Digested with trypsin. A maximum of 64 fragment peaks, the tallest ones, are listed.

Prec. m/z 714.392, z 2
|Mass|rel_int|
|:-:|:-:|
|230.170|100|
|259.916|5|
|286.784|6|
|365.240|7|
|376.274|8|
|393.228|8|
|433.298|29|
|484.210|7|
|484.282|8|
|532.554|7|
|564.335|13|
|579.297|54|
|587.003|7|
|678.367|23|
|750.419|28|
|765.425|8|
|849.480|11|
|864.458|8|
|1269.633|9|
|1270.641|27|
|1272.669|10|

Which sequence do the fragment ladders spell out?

Precursor m/z = 714.392, charge = 2+, neutral mass = 1426.769 Da.

Series: y; read from: C-terminus; start: water plus a proton (19.018):
y1 376.274: +357.256 = K(+229.16)
y2 433.298: +57.024 = G
y3 564.335: +131.037 = M
y4 750.419: +186.084 = W
y5 849.480: +99.061 = V
The gap from the last y ion to the whole peptide (MH+) is 578.30, which corresponds to tentatively W + Y, after taking off the terminal +229.16, order unknown

For the b series, read from the N-terminus and start from a proton (1.007):
b1 393.228: +392.221 = Y with the terminal +229.16
b ion 579.297: +186.069 = tentatively W, or A + D, or E + G, order unknown
b ion 678.367: +99.070 = V
b ion 864.458: +186.091 = W
Interval from the last b ion to the full peptide (MH+ less H2O): 545.31 = a stretch of undetermined residues

Partial sequence: [+229.1629]-Y[186.069 Da]VWMGK[+229.1629].

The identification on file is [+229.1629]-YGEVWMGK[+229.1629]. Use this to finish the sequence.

186.069: GE, 186.064 by calculation
The peptide's calculated mass is 1426.768 Da.

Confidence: very high, 99%
Fragment ions: y1 = 376.274, y2 = 433.298, y3 = 564.335, y4 = 750.419, y5 = 849.480, b1 = 393.228, b3 = 579.297, b4 = 678.367, b5 = 864.458, a1 = 365.240, whole tag = 230.170